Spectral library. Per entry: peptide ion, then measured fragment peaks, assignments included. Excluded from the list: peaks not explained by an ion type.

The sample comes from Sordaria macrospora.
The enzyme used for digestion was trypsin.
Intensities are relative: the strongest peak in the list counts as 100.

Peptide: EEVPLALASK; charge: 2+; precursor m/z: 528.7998
84.045:9 "E-H2O immonium"
84.081:6 "K-NH3 immonium"
86.097:34 "L/I immonium"
102.055:10 "a1"
129.102:12 "y1-H2O"
130.086:3 "y1-NH3"
147.113:8 "y1"
183.149:21 "int. PL-CO"
197.128:9 "int. VP"
211.144:13 "int. PL"
231.097:25 "a2"
234.144:10 "y2"
241.082:30 "b2-H2O"
259.092:60 "b2"
282.181:20 "int. PLA"
305.181:16 "y3"
340.150:3 "b3-H2O"
350.223:46 "y7(2+)"
358.160:2 "b3"
395.266:10 "int. PLAL"
418.265:15 "y4"
437.203:2 "b4-H2O"
466.301:10 "int. PLALA"
489.302:35 "y5"
553.333:3 "int. PLALAS"
602.388:19 "y6"
681.428:4 "y7-H2O"
699.440:100 "y7"
Assignment confidence: confident

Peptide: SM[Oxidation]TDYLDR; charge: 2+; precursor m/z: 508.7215
74.060:5 "T immonium"
86.097:12 "L/I immonium"
88.040:2 "D immonium"
112.087:3 "R-NH3 immonium"
136.076:11 "Y immonium"
158.092:4 "y1-NH3"
171.076:18 "b2-CH4SO"
175.119:42 "y1"
235.074:39 "b2"
249.091:2 "int. M[Oxidation]T"
272.123:8 "b3-CH4SO"
273.119:4 "y2-NH3"
290.146:12 "y2"
318.112:3 "b3-H2O"
336.123:6 "b3"
362.132:2 "int. TDY-H2O"
380.144:6 "int. TDY"
382.681:4 "y6-H2O(2+)"
387.152:1 "b4-CH4SO"
403.229:19 "y3"
433.135:2 "b4-H2O"
456.196:5 "y7-H2O(2+)"
476.721:15 "parent-CH4SO(2+)"
499.711:2 "parent-H2O(2+)"
566.293:63 "y4"
664.293:2 "y5-NH3"
681.320:44 "y5"
764.355:15 "y6-H2O"
782.367:100 "y6"
Assignment confidence: confident

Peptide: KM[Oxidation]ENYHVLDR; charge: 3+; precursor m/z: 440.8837
112.087:2 "R-NH3 immonium"
136.076:18 "Y immonium"
175.119:48 "y1"
209.139:2 "int. HV-CO"
212.140:4 "b2-CH4SO"
237.134:2 "int. HV"
273.120:5 "y2-NH3"
277.085:4 "int. M[Oxidation]E"
290.145:9 "y2"
320.182:17 "y5(2+)"
386.202:4 "y3-NH3"
391.128:2 "int. M[Oxidation]EN"
401.663:4 "b6-NH3(2+)"
401.714:5 "y6(2+)"
403.230:65 "y3"
410.174:8 "b6(2+)"
435.208:13 "parent-NH3(3+)"
458.737:7 "y7(2+)"
485.271:2 "y4-NH3"
502.202:6 "b4-NH3"
502.298:100 "y4"
514.250:9 "y8-H2O(2+)"
519.225:3 "b4"
523.256:8 "y8(2+)"
554.187:4 "int. M[Oxidation]ENY"
564.775:27 "y9-CH4SO(2+)"
596.774:7 "y9(2+)"
639.357:35 "y5"
665.261:17 "b5-NH3"
682.288:17 "b5"
755.348:3 "b6-CH4SO"
791.351:18 "a6"
802.426:12 "y6"
819.342:5 "b6"
916.466:11 "y7"
Assignment confidence: confident

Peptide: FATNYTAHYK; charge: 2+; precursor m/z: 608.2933
84.081:6 "K-NH3 immonium"
110.072:10 "H immonium"
120.081:100 "F immonium"
129.102:13 "y1-H2O"
130.086:4 "y1-NH3"
136.075:12 "Y immonium"
147.113:12 "y1"
191.118:56 "a2"
198.087:11 "int. TN-H2O"
216.098:13 "int. TN"
219.113:36 "b2"
301.129:8 "int. HY"
302.150:2 "b3-H2O"
310.179:17 "y2"
320.161:3 "b3"
429.227:3 "y3-H2O"
447.236:20 "y3"
448.719:3 "y7(2+)"
473.212:4 "int. YTAH"
490.727:3 "y8-NH3(2+)"
499.239:2 "y8(2+)"
518.274:15 "y4"
599.285:3 "parent-H2O(2+)"
619.318:35 "y5"
782.383:31 "y6"
879.391:3 "y7-NH3"
888.415:2 "b8-H2O"
896.423:23 "y7"
997.474:45 "y8"
1050.489:6 "y9-H2O"
1068.507:9 "y9"
Assignment confidence: confident

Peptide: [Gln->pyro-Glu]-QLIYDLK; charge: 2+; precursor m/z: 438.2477
84.045:1 "a1"
84.081:4 "K-NH3 immonium"
86.097:100 "L/I immonium"
129.102:10 "y1-H2O"
130.086:5 "y1-NH3"
136.076:18 "Y immonium"
147.113:18 "y1"
197.128:23 "a2"
225.124:5 "b2"
242.185:4 "y2-H2O"
249.161:3 "int. IY-CO"
260.197:41 "y2"
277.155:1 "int. IY"
279.098:5 "int. YD"
310.211:5 "a3"
326.189:1 "y5(2+)"
338.209:3 "b3"
375.224:20 "y3"
392.181:9 "int. IYD"
538.288:45 "y4"
651.375:7 "y5"
Assignment confidence: confident